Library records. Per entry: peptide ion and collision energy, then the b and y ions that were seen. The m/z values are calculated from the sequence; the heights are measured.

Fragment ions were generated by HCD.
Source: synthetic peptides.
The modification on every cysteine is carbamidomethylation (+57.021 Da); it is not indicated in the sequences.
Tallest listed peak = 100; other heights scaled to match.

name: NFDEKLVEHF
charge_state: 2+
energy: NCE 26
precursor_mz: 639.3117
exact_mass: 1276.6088
peakList:
  166.086: 9  # y1
  262.119: 47  # b2
  303.145: 55  # y2
  377.146: 21  # b3
  386.721: 2  # y6++
  432.188: 33  # y3
  451.243: 7  # y7++
  506.188: 16  # b4
  508.756: 34  # y8++
  531.256: 33  # y4
  556.772: 100  # b9++
  582.290: 56  # y9++
  634.283: 7  # b5
  644.340: 49  # y5
  747.367: 21  # b6
  772.435: 31  # y6
  846.436: 22  # b7
  901.478: 35  # y7
  975.478: 61  # b8
  1016.505: 98  # y8
  1112.537: 4  # b9
  1163.573: 6  # y9

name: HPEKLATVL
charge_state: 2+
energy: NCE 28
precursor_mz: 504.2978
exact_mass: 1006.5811
peakList:
  132.102: 33  # y1
  231.170: 29  # y2
  235.119: 21  # b2
  389.216: 20  # b7++
  435.768: 52  # y8++
  438.751: 100  # b8++
  676.378: 21  # b6
  773.477: 13  # y7
  777.425: 20  # b7
  870.529: 68  # y8

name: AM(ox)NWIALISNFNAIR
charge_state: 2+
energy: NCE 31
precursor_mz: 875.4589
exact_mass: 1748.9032
peakList:
  175.119: 12  # y1
  219.080: 21  # b2
  288.203: 4  # y2
  333.123: 32  # b3
  359.240: 3  # y3
  473.283: 4  # y4
  519.202: 26  # b4
  620.352: 5  # y5
  632.286: 8  # b5
  703.323: 9  # b6
  734.394: 12  # y6
  816.407: 5  # b7
  821.426: 58  # y7
  929.491: 2  # b8
  934.510: 44  # y8
  1047.595: 41  # y9
  1118.632: 100  # y10
  1231.716: 45  # y11
  1417.795: 8  # y12
  1531.838: 8  # y13

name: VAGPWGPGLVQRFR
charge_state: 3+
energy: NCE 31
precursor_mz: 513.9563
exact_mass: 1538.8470
peakList:
  171.113: 14  # b2
  175.119: 3  # y1
  228.134: 4  # b3
  322.187: 1  # y2
  486.791: 31  # y8++
  511.266: 1  # b5
  515.301: 80  # y9++
  608.341: 62  # y10++
  656.867: 26  # y11++
  685.378: 100  # y12++
  705.415: 1  # y5
  720.897: 62  # y13++
  972.574: 1  # y8